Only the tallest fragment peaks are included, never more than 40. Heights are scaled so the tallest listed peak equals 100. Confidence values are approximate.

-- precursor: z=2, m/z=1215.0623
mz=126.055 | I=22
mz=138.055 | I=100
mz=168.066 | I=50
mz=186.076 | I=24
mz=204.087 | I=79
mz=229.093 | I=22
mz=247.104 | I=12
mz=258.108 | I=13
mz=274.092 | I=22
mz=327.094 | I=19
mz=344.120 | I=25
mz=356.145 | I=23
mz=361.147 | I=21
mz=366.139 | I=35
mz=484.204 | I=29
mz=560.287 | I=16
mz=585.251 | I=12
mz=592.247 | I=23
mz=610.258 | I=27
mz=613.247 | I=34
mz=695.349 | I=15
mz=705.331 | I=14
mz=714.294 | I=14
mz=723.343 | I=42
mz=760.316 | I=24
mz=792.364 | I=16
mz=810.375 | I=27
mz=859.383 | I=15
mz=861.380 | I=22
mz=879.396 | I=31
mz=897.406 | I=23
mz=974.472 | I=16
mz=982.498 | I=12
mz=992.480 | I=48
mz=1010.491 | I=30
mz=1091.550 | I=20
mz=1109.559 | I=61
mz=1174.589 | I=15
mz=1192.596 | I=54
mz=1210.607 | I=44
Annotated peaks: 247.104 y2 +NN; 361.147 y3 +N; 258.108 b2 +EQ; 610.258 b5 +QSH; 723.343 b6 +L; 810.375 b7 +S; 897.406 b8 +S; 1010.491 b9 +I; 1109.559 b10 +V; 1210.607 b11 +T; 229.093 y2-H2O; 344.120 y3-NH3; 592.247 b5-H2O; 705.331 b6-H2O; 792.364 b7-H2O; 879.396 b8-H2O; 992.480 b9-H2O; 1091.550 b10-H2O; 1192.596 b11-H2O; 695.349 a6; 982.498 a9; 356.145 int. PEE; 484.204 int. PEEQ; 613.247 int. PEEQE; 760.316 int. PEEQEF
Top candidate: EQQSHLSSIVTPEEQEFVNNN
Reliability: 0.99
Monoisotopic mass: 2428.1143 Da; Matched intensity: 60%; Protein: Aggrecan core protein (ACAN, P16112); Position in protein: 2350-2370; Observed mass: 2428.110 Da; Peptide ends: one end was not made by the enzyme

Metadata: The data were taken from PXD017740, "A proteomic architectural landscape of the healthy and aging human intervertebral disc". This one is from Homo sapiens. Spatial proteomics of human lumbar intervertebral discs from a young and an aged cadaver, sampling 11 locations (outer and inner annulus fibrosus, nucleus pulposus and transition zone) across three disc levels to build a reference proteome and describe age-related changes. Conditions of this sample: material: intervertebral disc; extract: 4M guanidine hydrochloride extract, tryptic peptides; fraction: high pH reversed-phase fraction 2. The proteins underwent trypsin digestion. MS instrument: Orbitrap Fusion Lumos | fragmentation: HCD.